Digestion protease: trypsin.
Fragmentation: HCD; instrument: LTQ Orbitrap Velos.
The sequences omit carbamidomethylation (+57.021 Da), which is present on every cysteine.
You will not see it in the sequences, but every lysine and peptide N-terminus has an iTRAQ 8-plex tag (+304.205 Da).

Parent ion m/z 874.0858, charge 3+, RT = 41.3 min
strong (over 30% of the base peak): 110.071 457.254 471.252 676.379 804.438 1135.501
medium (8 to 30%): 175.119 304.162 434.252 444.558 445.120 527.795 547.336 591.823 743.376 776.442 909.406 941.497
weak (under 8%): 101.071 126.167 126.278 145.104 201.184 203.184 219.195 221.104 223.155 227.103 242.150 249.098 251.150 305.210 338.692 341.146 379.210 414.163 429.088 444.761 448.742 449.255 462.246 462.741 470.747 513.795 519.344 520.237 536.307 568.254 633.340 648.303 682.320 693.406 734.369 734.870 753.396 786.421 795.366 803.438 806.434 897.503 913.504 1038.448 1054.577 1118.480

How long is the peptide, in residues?
The peptide is 19 residues long.

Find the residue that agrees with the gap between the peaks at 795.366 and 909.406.
The separation is 114.040, consistent with asparagine (N) at residue mass 114.043.

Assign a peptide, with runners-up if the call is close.
ELEQHIQTSDPENFQSEER (confidence 99%)

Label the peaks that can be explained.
{"101.071": "immonium Q", "110.071": "immonium H", "175.119": "y1", "223.155": "int. HI-CO", "227.103": "int. PE", "242.150": "int. IQ", "251.150": "int. HI", "304.162": "y2", "305.210": "whole tag", "341.146": "int. PEN", "379.210": "int. QHI", "434.252": "b1", "462.246": "b5-H2O++", "462.741": "b5-NH3++", "471.252": "b5++", "519.344": "a2", "520.237": "y4", "527.795": "b6++", "547.336": "b2", "568.254": "y9++", "591.823": "b7++", "633.340": "b8-H2O++", "676.379": "b3", "734.369": "b10-H2O++", "734.870": "b10-NH3++", "743.376": "b10++", "776.442": "a4", "786.421": "b4-H2O", "795.366": "y6", "804.438": "b4", "909.406": "y7", "913.504": "a5", "941.497": "b5", "1038.448": "y8", "1054.577": "b6", "1118.480": "y9-NH3", "1135.501": "y9"}

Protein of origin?
Ubiquitin carboxyl-terminal hydrolase 47 (Usp47, A0A8I6A571, Rattus norvegicus), residues 945 to 963.

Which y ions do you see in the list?
y1, y2, y4, y6, y7, y8 and y9.

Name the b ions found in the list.
b1, b2, b3, b4, b5, b6, b7 and b10.